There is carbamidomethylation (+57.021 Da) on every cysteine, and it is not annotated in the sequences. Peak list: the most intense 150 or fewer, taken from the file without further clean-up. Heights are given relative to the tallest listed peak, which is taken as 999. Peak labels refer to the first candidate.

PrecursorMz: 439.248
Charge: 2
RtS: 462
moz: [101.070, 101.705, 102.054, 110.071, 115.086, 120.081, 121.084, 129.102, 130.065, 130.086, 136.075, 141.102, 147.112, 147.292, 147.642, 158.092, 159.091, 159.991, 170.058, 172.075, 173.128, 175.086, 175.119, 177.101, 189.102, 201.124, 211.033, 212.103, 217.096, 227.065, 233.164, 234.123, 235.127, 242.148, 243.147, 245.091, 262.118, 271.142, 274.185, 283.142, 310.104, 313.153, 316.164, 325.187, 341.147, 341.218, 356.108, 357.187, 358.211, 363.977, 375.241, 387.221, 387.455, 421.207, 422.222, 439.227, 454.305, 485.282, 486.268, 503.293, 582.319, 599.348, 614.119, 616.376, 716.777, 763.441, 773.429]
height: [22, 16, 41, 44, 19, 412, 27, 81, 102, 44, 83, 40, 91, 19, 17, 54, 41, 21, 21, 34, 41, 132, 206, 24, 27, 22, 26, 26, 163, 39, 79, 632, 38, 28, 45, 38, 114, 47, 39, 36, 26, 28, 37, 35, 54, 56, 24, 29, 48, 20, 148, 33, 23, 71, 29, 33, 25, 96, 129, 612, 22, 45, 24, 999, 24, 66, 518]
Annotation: imm(Q) = 101.070, imm(F) = 120.081, imm(F)+i = 121.084, y1-NH3 = 158.092, internal TV-CO = 173.128, y1 = 175.119, internal TV = 201.124, a2 = 234.123, a2+i = 235.127, internal LQ = 242.148, y4-H2O²⁺ = 243.147, b2-NH3 = 245.091, b2 = 262.118, y2 = 274.185, b3-H2O = 357.187, y3-NH3 = 358.211, y4-H2O = 485.282, y4-NH3 = 486.268, y4 = 503.293, y5-NH3 = 599.348, y5 = 616.376, y6 = 763.441
Candidate: NFLQTVR
Confidence: 0.99
Formula: C39H64N12O11; Theoretical neutral mass: 876.4818 Da; Bonds covered: 5 of 6; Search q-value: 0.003; Order taken from the database: Q4-T5

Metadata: Protease: trypsin. Run on Orbitrap Fusion Lumos.